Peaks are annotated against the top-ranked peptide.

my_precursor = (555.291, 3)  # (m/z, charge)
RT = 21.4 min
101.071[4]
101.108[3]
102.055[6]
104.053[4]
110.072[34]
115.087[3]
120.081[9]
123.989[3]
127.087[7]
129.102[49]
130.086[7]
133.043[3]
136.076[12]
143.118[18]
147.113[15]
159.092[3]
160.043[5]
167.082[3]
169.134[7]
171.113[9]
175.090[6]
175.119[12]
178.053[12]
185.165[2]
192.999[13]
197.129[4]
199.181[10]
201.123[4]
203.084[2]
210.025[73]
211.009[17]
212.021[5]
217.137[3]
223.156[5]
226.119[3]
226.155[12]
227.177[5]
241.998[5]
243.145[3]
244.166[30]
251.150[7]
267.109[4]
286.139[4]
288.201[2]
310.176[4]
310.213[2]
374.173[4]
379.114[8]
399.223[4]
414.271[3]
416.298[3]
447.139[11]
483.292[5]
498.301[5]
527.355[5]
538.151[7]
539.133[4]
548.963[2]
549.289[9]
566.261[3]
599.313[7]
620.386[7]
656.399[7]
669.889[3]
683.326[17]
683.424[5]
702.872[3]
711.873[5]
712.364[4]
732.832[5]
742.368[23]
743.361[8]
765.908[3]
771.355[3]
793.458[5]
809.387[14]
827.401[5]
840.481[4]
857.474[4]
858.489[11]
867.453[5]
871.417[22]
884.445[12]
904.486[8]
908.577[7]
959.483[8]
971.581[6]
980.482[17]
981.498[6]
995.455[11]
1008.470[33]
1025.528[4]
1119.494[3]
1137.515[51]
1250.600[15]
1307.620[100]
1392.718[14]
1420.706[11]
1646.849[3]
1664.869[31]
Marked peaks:
ion	m/z
y1	147.113
y2	244.166
y4	414.271
y5	527.355
y6	656.399
y7	793.458
b2	227.177
b4	498.301
b6	742.368
b7	871.417
b8	1008.470
b9	1137.515
b10	1250.600
b11	1307.620
b12	1420.706
y1-H2O	129.102
y1-NH3	130.086
y2-H2O	226.155
y8-H2O	904.486
a2	199.181
a8	980.482
a12	1392.718
precursor-H2O+++	549.289
imm(K)	101.108
imm(E)	102.055
imm(H)	110.072
ID: LLRDEDEHELGLPK (prob. 99%)
Modifications: none
Monoisotopic mass: 1662.8577 Da
Intensity explained: 48%
Bonds covered: 10 of 13
Protein's organism: Acanthamoeba castellanii
Observed mass: 1662.851 Da
Residues the ladder does not order: R3-D4, E5-D6

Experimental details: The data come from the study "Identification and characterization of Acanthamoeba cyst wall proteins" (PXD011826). The specimen is from Acanthamoeba castellanii str. Neff. Experimental condition: strain: Neff; material: purified mature cyst walls. The proteins had been digested by trypsin.